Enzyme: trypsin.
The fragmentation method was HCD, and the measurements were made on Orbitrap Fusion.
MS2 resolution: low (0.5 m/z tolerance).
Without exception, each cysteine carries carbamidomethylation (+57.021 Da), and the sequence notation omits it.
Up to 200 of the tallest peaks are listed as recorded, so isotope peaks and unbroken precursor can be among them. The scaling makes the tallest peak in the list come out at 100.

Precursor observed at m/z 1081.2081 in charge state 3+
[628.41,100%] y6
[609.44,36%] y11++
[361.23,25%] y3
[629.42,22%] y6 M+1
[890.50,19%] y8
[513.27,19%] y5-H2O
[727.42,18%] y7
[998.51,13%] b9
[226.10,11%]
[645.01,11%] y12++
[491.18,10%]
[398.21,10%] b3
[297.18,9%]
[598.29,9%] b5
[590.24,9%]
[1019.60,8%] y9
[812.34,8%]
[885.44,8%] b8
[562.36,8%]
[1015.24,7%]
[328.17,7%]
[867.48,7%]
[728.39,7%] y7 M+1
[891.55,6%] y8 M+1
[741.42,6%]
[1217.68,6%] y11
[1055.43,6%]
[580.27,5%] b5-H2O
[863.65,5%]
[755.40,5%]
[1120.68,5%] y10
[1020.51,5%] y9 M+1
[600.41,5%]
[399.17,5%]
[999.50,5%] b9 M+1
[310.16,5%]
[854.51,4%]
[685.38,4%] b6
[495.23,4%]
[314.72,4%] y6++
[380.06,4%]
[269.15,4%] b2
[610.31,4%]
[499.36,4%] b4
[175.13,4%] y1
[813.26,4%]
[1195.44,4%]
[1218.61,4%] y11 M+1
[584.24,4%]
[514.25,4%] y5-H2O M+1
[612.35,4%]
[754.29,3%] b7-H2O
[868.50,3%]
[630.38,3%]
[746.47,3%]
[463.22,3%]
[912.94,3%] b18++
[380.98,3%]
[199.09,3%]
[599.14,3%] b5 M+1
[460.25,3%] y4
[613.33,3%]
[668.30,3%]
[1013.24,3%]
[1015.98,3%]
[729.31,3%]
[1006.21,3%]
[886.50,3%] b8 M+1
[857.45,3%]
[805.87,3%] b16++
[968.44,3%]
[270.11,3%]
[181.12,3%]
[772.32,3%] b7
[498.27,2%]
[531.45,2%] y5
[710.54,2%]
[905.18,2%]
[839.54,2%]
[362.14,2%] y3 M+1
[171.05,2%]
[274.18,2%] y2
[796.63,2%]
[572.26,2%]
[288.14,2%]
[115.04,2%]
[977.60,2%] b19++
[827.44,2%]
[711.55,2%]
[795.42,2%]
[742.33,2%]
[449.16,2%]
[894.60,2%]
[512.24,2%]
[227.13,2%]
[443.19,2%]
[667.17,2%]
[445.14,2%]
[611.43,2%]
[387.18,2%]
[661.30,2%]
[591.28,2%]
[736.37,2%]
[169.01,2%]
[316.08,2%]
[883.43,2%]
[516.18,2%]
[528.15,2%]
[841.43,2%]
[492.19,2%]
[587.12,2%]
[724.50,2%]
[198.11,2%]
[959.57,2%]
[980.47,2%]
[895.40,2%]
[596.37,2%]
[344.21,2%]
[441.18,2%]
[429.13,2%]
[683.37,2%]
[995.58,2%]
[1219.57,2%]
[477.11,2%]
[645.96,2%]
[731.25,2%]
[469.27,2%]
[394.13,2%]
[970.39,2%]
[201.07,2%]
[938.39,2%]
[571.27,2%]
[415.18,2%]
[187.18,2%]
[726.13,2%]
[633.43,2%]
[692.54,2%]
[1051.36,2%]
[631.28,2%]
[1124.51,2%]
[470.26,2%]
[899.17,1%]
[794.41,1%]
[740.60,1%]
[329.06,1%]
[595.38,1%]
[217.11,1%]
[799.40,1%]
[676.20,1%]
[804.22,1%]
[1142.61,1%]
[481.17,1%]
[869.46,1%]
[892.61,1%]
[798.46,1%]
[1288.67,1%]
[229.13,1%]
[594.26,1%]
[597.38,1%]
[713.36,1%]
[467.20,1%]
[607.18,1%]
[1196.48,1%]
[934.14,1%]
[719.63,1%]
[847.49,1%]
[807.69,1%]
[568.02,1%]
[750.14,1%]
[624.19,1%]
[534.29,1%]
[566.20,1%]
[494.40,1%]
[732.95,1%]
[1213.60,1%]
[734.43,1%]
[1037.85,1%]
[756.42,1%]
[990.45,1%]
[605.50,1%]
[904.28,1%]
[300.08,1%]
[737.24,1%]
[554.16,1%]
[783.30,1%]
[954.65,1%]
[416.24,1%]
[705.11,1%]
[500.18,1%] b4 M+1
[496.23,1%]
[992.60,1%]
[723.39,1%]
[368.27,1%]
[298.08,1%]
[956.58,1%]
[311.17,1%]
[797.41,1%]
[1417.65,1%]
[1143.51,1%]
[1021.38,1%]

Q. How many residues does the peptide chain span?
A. 31 residues long.

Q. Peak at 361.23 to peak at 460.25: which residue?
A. A difference of 99.02 is observed; it matches valine (V), residue mass 99.07.

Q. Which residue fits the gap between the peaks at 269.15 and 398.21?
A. Gap: 129.06 | Match: glutamate (E) | Residue mass: 129.04

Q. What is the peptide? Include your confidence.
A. MHETVSSLLGSAPQATDVEAPTEYVPAVSVR [0.99]